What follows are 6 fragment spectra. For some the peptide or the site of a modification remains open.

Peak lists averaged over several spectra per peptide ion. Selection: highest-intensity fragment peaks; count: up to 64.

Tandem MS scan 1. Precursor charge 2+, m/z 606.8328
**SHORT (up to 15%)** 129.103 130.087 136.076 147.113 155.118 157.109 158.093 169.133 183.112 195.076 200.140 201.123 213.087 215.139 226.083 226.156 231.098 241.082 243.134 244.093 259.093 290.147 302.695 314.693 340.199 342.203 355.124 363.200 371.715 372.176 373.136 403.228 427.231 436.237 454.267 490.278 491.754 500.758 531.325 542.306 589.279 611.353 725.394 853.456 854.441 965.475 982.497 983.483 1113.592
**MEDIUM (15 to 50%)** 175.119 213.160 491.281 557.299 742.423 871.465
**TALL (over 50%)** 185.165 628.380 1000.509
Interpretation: VIEENPKLDR [almost certain]
Peak labels: [(175.119, "y1"), (290.147, "y2"), (403.228, "y3"), (531.325, "y4"), (628.380, "y5"), (314.693, "y5²⁺"), (742.423, "y6"), (371.715, "y6²⁺"), (871.465, "y7"), (436.237, "y7²⁺"), (1000.509, "y8"), (500.758, "y8²⁺"), (1113.592, "y9"), (557.299, "y9²⁺"), (213.160, "b2"), (342.203, "b3"), (157.109, "y1-H2O"), (158.093, "y1-NH3"), (611.353, "y5-NH3"), (725.394, "y6-NH3"), (363.200, "y6-NH3²⁺"), (853.456, "y7-H2O"), (854.441, "y7-NH3"), (427.231, "y7-H2O²⁺"), (982.497, "y8-H2O"), (983.483, "y8-NH3"), (491.754, "y8-H2O²⁺"), (185.165, "a2"), (215.139, "int. IE-CO"), (226.083, "int. EN-H2O"), (226.156, "int. PK"), (231.098, "int. EE-CO"), (241.082, "int. EE-H2O"), (243.134, "int. IE"), (244.093, "int. EN"), (259.093, "int. EE"), (340.199, "int. NPK"), (355.124, "int. EEN-H2O"), (372.176, "int. IEE"), (373.136, "int. EEN"), (454.267, "int. PKLD")]

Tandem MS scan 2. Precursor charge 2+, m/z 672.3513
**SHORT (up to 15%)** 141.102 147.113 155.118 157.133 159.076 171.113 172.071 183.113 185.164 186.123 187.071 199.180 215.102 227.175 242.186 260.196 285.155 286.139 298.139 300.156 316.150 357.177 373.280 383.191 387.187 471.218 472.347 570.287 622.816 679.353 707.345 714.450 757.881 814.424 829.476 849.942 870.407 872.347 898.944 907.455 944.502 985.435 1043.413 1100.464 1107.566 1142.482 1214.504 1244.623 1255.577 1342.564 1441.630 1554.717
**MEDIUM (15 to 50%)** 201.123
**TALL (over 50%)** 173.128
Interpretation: VHYDDNQVILK [almost certain]
Peak labels: [(147.113, "y1"), (260.196, "y2"), (373.280, "y3"), (472.347, "y4"), (714.450, "y6"), (829.476, "y7"), (944.502, "y8"), (1107.566, "y9"), (1244.623, "y10"), (622.816, "y10²⁺"), (872.347, "b7"), (242.186, "y2-H2O")]

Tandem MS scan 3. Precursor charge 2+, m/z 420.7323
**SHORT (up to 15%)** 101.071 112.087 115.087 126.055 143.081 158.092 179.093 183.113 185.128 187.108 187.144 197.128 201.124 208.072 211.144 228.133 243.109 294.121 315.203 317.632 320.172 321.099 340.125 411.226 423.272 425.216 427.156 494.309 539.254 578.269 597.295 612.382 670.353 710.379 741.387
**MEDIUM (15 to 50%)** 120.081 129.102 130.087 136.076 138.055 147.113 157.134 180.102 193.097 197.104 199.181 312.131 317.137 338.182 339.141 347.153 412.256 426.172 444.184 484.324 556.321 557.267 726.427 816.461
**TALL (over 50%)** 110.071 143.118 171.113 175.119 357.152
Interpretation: VALLSHSN [almost certain]
Peak labels: [(357.152, "y3"), (444.184, "y4"), (557.267, "y5"), (670.353, "y6"), (741.387, "y7"), (171.113, "b2"), (339.141, "y3-H2O"), (340.125, "y3-NH3"), (426.172, "y4-H2O"), (427.156, "y4-NH3"), (539.254, "y5-H2O"), (143.118, "a2"), (294.121, "int. SHS-H2O"), (312.131, "int. SHS"), (320.172, "int. LSH-H2O"), (338.182, "int. LSH"), (425.216, "int. LSHS"), (110.071, "imm. H")]

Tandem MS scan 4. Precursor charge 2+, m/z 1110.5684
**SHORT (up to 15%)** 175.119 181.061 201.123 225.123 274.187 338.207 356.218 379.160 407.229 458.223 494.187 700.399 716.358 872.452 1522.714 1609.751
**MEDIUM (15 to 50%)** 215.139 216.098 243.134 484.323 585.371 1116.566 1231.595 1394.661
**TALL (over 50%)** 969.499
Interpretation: VRELLSQYDFPGDDTPIVR [almost certain]
Peak labels: [(175.119, "y1"), (274.187, "y2"), (484.323, "y4"), (585.371, "y5"), (700.399, "y6"), (872.452, "y8"), (969.499, "y9"), (1116.566, "y10"), (1231.595, "y11"), (1394.661, "y12"), (1522.714, "y13"), (1609.751, "y14"), (201.123, "int. LS"), (215.139, "int. EL-CO"), (216.098, "int. SQ"), (225.123, "int. EL-H2O"), (243.134, "int. EL"), (338.207, "int. ELL-H2O"), (356.218, "int. ELL"), (379.160, "int. SQY"), (494.187, "int. SQYD")]

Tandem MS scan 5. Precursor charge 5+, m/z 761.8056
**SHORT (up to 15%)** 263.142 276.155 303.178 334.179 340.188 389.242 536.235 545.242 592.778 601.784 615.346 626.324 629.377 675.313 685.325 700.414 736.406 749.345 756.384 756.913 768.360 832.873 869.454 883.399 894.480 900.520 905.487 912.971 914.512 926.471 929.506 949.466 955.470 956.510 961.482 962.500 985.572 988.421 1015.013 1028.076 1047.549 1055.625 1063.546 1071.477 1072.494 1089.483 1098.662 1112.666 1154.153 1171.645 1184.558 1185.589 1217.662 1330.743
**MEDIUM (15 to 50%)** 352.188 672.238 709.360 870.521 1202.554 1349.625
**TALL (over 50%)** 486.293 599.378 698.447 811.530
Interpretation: VAMHM[Oxidation]VSSETLFWETMEKLKALGASSILVLPIEK [about even]; VAM[Oxidation]HMVSSETLFWETMEKLKALGASSILVLPIEK [about even]
Too few site-determining ions to place the modification firmly.
Peak labels (first sequence): [(276.155, "y2"), (389.242, "y3"), (486.293, "y4"), (599.378, "y5"), (698.447, "y6"), (811.530, "y7"), (1098.662, "y10"), (685.325, "b6"), (988.421, "b9"), (1089.483, "b10"), (545.242, "b10²⁺"), (1202.554, "b11"), (601.784, "b11²⁺"), (1349.625, "b12"), (675.313, "b12²⁺"), (768.360, "b13²⁺"), (832.873, "b14²⁺"), (883.399, "b15²⁺"), (1071.477, "b10-H2O"), (536.235, "b10-H2O²⁺"), (1184.558, "b11-H2O"), (592.778, "b11-H2O²⁺"), (340.188, "int. PIE"), (1072.494, "b10-H2O+i")]

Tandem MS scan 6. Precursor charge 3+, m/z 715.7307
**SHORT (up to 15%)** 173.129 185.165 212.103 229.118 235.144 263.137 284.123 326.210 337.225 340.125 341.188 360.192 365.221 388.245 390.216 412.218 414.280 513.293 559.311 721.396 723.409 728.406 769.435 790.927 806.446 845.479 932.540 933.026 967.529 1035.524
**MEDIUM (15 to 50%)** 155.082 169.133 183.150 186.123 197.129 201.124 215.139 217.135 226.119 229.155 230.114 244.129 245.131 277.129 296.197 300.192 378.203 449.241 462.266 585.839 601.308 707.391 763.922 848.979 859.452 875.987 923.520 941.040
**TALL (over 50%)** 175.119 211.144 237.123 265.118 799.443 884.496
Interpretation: TYLAVAAAVDALERQEIRR [highly likely]
Peak labels: [(175.119, "y1"), (585.839, "y9²⁺"), (728.406, "y12²⁺"), (763.922, "y13²⁺"), (799.443, "y14²⁺"), (848.979, "y15²⁺"), (884.496, "y16²⁺"), (941.040, "y17²⁺"), (265.118, "b2"), (378.203, "b3"), (449.241, "b4"), (790.927, "y14-NH3²⁺"), (875.987, "y16-NH3²⁺"), (360.192, "b3-H2O"), (237.123, "a2")]

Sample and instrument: Source species: Escherichia coli. Fragmentation: HCD.